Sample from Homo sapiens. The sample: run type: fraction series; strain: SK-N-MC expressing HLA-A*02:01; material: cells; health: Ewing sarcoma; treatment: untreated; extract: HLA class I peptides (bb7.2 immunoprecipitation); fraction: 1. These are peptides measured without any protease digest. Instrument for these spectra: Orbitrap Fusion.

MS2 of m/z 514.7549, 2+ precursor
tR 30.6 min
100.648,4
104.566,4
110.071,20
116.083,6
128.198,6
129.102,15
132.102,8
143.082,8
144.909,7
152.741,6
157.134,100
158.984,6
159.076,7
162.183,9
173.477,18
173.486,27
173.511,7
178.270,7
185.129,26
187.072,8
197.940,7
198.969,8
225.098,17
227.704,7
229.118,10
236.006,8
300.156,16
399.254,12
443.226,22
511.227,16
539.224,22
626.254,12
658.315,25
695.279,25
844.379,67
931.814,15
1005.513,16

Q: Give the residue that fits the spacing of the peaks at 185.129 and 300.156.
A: The gap equals 115.027 and corresponds to aspartate (D), which has a residue mass of 115.027.

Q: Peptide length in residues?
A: 10 amino acid residues.

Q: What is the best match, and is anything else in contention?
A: ALDASQHSSL
Confidence in the match: confident

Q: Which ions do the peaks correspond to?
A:
imm. H: 110.071
y1+: 132.102
a2+: 157.134
int AS: 159.076
b2+: 185.129
int DA: 187.072
int HS: 225.098
int LD: 229.118
b3+: 300.156
y4+: 443.226
y6+: 658.315
y8+: 844.379